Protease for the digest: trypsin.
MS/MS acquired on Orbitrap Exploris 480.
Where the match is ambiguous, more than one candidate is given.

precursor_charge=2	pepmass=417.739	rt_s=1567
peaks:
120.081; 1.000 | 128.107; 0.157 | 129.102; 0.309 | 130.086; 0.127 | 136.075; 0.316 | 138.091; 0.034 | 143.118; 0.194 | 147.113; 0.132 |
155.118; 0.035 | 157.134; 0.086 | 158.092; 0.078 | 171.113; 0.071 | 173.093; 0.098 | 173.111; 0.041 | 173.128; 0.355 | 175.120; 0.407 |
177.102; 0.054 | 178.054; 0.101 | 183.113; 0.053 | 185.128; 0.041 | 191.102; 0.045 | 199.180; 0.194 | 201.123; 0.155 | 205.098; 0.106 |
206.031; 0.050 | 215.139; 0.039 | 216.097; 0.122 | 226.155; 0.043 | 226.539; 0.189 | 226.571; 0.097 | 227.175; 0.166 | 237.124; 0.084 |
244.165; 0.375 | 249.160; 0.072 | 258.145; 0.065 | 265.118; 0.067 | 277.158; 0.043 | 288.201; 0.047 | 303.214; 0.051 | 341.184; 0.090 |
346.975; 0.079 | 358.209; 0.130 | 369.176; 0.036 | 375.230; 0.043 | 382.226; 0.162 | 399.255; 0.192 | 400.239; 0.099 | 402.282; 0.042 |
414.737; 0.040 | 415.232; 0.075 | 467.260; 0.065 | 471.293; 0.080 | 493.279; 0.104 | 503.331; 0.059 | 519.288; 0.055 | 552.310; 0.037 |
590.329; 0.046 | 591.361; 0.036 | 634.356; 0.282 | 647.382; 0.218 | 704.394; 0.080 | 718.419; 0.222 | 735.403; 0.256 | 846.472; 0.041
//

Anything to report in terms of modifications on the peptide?
No.

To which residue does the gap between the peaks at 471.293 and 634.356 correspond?
Gap 163.063: tyrosine (Y), residue mass 163.063.

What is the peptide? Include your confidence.
VTYLNPK
ID confidence: high

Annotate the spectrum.
* 147.113 = y1
* 244.165 = y2
* 358.209 = y3
* 471.293 = y4
* 634.356 = y5
* 735.403 = y6
* 201.123 = b2
* 129.102 = y1-H2O
* 130.086 = y1-NH3
* 226.155 = y2-H2O
* 341.184 = y3-NH3
* 183.113 = b2-H2O
* 173.128 = a2
* 136.075 = imm(Y)

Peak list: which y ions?
y1, y2, y3, y4, y5 and y6.

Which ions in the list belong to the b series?
b2.

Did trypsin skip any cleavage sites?
Count: 0.

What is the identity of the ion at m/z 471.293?
m/z 471.293 represents y4, namely the last 4 residues (LNPK), charge 1+.